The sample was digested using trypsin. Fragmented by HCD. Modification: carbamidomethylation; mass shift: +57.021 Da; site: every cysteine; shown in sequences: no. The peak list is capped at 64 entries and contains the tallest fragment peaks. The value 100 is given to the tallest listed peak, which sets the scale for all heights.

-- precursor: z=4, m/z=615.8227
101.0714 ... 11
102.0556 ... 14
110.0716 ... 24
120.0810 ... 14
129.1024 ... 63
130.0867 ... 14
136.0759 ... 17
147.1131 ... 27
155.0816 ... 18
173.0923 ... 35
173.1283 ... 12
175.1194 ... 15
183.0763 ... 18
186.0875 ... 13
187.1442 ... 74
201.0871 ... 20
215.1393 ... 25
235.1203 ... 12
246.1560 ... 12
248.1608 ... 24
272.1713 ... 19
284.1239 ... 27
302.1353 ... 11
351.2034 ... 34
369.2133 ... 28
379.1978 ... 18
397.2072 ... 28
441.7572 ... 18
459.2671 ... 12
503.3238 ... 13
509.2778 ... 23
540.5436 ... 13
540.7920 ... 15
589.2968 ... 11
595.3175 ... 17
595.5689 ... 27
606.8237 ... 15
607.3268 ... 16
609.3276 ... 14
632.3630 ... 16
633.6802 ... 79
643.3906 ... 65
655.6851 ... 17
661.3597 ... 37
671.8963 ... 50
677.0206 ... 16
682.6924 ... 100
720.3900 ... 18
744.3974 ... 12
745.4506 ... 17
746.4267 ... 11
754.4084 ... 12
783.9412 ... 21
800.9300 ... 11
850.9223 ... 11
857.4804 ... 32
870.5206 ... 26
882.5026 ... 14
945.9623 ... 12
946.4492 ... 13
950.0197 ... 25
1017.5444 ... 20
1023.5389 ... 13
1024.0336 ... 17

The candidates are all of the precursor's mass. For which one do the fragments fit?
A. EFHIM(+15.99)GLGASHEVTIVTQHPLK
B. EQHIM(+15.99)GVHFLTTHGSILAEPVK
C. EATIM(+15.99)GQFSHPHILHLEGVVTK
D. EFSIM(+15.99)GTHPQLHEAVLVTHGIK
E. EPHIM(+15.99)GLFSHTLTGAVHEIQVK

The answer is C. Counting the matched b and y ions gives 2 for A, 1 for B, 17 for C, 1 for D and 1 for E.

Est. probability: 0.99
Matched peaks:
- 147.1131: y1
- 248.1608: y2
- 503.3238: y5
- 632.3630: y6
- 745.4506: y7
- 882.5026: y8
- 441.7572: y8^2
- 671.8963: y12^2
- 783.9412: y14^2
- 857.4804: y15^2
- 950.0197: y17^2
- 633.6802: y17^3
- 1023.5389: y18^2
- 682.6924: y18^3
- 720.3900: y19^3
- 540.5436: y19^4
- 201.0871: b2
- 302.1353: b3
- 129.1024: y1-H2O
- 130.0867: y1-NH3
- 215.1393: y4-NH3^2
- 183.0763: b2-H2O
- 284.1239: b3-H2O
- 397.2072: b4-H2O
- 102.0556: a1
- 173.0923: a2
- 186.0875: int(GQ)
- 235.1203: int(HP)
- 101.0714: imm Q
- 110.0716: imm H
- 120.0810: imm F
- 540.7920: y19^4 13C
- 1024.0336: y18^2 13C